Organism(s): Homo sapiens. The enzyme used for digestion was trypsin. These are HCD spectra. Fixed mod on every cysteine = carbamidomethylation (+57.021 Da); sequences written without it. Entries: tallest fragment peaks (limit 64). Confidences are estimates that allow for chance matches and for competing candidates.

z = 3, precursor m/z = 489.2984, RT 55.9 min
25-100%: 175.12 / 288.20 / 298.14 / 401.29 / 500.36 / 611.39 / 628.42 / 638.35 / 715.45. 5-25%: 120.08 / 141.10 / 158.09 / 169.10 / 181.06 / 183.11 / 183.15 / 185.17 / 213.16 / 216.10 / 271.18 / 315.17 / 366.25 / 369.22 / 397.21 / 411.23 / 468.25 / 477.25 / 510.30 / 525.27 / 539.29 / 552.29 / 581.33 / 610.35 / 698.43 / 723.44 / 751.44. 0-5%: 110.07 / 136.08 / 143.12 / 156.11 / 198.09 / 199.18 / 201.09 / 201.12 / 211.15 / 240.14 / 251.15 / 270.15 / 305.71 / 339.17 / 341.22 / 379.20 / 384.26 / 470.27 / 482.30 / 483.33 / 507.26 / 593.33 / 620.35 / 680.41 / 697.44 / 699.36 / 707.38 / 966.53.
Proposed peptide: LPAEVAGLSQVLLR, confident
PTMs: none; Molecular formula: C66H116N18O19; Calculated monoisotopic mass: 1464.8664 Da; Explained intensity: 82%; Bonds covered: 11 of 13; Protein's organism: Homo sapiens; Observed mass: 1464.873 Da; Order taken from the database: L1-P2, A3-E4
Fragment ions:
  141.10 int(PA-CO)
  158.09 y1-NH3
  169.10 int(PA)
  175.12 y1
  183.11 int(LS-H2O)
  183.15 a2
  185.17 int(VL-CO)
  198.09 int(SQ-H2O)
  201.09 int(AE)
  201.12 int(LS)
  211.15 b2
  213.16 int(VL)
  216.10 int(SQ)
  271.18 y2-NH3
  288.20 y2
  298.14 int(PAE)
  315.17 int(SQV)
  341.22 int(QVL)
  384.26 y3-NH3
  397.21 int(PAEV)
  401.29 y3
  411.23 b4
  468.25 int(PAEVA)
  482.30 a5
  483.33 y4-NH3
  500.36 y4
  510.30 b5
  581.33 b6
  611.39 y5-NH3
  620.35 b7-H2O
  628.42 y5
  638.35 b7
  697.44 y6-H2O
  698.43 y6-NH3
  715.45 y6
  723.44 a8
  751.44 b8
  966.53 b10